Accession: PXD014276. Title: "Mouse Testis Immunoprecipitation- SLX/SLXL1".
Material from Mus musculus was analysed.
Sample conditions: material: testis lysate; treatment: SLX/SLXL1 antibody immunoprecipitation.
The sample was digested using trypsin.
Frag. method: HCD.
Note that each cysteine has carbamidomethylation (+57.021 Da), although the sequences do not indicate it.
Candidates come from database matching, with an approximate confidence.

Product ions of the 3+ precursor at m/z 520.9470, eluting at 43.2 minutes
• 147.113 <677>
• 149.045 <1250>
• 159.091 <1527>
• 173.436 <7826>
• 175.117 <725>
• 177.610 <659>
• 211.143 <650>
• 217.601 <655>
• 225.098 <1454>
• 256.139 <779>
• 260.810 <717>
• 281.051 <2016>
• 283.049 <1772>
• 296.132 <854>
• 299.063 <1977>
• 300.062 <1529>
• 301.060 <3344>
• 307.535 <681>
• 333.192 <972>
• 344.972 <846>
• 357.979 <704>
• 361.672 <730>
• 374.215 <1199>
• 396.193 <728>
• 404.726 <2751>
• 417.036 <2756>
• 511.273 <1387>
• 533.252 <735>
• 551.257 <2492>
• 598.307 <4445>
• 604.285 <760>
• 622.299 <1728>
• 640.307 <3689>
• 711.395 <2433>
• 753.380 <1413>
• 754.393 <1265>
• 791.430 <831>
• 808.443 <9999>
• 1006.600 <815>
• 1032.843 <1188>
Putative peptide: HSTAATALPLSHGAAR - high, 99%
Theoretical neutral mass: 1559.8168 Da | Mass error: +1.5 ppm | Observed mass: 1559.819 Da
Peak annotations:
y1	175.117
y4	374.215
y5	511.273
y5^2+	256.139
y6	598.307
y7	711.395
y8	808.443
y8^2+	404.726
b2	225.098
b7	640.307
b8	753.380
b6-18	551.257
b7-18	622.299
internal LP	211.143